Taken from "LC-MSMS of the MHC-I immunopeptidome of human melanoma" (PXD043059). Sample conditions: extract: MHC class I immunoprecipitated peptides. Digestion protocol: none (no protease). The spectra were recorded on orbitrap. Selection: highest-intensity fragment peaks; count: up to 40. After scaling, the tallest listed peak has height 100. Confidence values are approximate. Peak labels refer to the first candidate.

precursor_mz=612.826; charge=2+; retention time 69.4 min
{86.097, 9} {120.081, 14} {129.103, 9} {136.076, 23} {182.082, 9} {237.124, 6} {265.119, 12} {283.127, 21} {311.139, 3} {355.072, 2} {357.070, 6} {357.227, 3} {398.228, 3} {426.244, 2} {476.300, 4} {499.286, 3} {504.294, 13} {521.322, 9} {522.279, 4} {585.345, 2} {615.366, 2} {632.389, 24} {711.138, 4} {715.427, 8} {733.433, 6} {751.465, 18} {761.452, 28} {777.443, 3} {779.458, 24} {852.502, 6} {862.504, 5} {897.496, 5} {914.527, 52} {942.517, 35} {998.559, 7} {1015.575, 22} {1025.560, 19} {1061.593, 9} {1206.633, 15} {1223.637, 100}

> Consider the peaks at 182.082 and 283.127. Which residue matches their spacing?
Delta = 101.045; match: threonine (T) (residue mass 101.048).

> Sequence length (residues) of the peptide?
9 residues.

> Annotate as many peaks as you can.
{"imm L/I": 86.097, "imm F": 120.081, "imm Y": 136.076, "y1+": 182.082, "y2-H2O+": 265.119, "y2+": 283.127, "internal FY": 311.139, "b3+": 357.227, "a4+": 476.300, "b4+": 504.294, "b8++": 522.279, "b5-NH3+": 615.366, "b5+": 632.389, "a6+": 751.465, "b6-H2O+": 761.452, "b6+": 779.458, "a7+": 914.527, "b7+": 942.517, "b8-H2O+": 1025.560}

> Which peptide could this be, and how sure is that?
RSLFKFYTY, almost certain, 99%

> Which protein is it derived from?
E3 ubiquitin-protein ligase RNF139 (RNF139, Q8WU17), residues 74 to 82.